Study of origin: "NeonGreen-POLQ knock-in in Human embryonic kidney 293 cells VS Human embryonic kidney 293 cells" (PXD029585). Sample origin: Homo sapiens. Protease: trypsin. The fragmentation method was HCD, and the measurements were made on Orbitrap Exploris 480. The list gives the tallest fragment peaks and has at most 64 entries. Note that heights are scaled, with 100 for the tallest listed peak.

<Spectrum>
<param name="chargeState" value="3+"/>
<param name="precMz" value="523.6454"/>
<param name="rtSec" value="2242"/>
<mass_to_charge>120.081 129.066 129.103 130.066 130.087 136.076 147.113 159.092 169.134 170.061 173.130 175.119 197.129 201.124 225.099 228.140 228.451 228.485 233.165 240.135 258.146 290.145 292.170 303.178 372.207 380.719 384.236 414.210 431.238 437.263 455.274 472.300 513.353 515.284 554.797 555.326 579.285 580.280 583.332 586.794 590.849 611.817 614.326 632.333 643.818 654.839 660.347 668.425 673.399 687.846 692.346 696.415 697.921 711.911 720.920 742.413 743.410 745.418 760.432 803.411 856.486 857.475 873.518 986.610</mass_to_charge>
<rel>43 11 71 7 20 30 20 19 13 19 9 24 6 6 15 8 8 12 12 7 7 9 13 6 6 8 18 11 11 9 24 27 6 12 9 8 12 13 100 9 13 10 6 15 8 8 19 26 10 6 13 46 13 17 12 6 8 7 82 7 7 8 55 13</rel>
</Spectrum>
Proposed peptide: RLNAQILSQRIEK
Probability: 99%
Modified residues: none
Chemical formula: C67H121N23O20
Share of listed intensity explained: 54%
Bonds covered: 8 of 12
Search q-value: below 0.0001
Protein match: Nesprin-2 (SYNE2, Q8WXH0)
Residues: 3081-3093
Organism: Homo sapiens
Order not shown by the fragments: R1-N3, Q9-R10, I11-E12
Matched peaks: y(1)-H2O 129.103; y(2)-NH3++ 130.066; y(1)-NH3 130.087; y(1) 147.113; LS-CO internal 173.130; LS internal 201.124; b(4)++ 228.140; y(2)-H2O 258.146; b(5)++ 292.170; y(6)++ 380.719; b(3) 384.236; y(7)++ 437.263; b(4) 455.274; b(5) 583.332; b(10)++ 590.849; a(6) 668.425; y(5) 673.399; b(6) 696.415; b(12)++ 711.911; y(6)-NH3 743.410; y(6) 760.432; y(7)-NH3 856.486; y(7) 873.518; y(8) 986.610